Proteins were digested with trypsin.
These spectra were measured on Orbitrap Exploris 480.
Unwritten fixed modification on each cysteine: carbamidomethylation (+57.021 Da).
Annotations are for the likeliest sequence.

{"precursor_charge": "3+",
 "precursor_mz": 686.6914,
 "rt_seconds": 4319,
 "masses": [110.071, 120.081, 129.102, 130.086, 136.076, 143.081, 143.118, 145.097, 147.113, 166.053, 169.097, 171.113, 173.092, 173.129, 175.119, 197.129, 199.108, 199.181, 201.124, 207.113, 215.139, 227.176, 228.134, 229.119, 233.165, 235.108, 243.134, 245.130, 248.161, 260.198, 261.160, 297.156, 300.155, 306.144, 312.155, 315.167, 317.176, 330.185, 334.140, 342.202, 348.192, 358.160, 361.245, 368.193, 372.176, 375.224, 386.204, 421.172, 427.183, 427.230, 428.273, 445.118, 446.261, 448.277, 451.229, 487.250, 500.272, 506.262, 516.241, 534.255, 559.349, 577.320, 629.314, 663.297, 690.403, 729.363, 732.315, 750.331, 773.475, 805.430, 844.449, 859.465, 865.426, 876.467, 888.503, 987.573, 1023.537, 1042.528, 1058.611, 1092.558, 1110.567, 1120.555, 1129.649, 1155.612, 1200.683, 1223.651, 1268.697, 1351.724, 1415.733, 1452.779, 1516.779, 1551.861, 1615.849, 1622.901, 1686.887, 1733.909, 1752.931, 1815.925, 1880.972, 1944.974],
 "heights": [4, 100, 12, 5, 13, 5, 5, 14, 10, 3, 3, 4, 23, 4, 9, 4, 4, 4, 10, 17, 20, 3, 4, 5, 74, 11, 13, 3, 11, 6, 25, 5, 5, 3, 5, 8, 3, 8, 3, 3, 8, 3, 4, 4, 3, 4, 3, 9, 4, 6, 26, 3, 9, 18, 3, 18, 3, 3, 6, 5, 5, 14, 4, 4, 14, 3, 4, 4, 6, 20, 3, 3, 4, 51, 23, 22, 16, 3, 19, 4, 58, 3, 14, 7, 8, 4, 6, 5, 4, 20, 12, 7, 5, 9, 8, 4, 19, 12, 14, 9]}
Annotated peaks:
175.119,y1
215.139,a2
243.134,b2
372.176,b3
428.273,y3
729.363,y6
1042.528,y9
1155.612,y10
1268.697,y11
1415.733,y12
1452.779,y13-CH4SO
1516.779,y13
1615.849,y14
1686.887,y15
1815.925,y16
1880.972,y17-CH4SO
1944.974,y17
Peptide call: IEEAVTM[Oxidation]ILEAIGEDPRR (fairly high)
Mods: oxidation on M7
Calculated monoisotopic mass: 2057.0463 Da
Precursor error: +2.9 ppm
Bond coverage: 12 of 17
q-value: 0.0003
Order taken from the database: E10-I12, G13-D15, P16-R17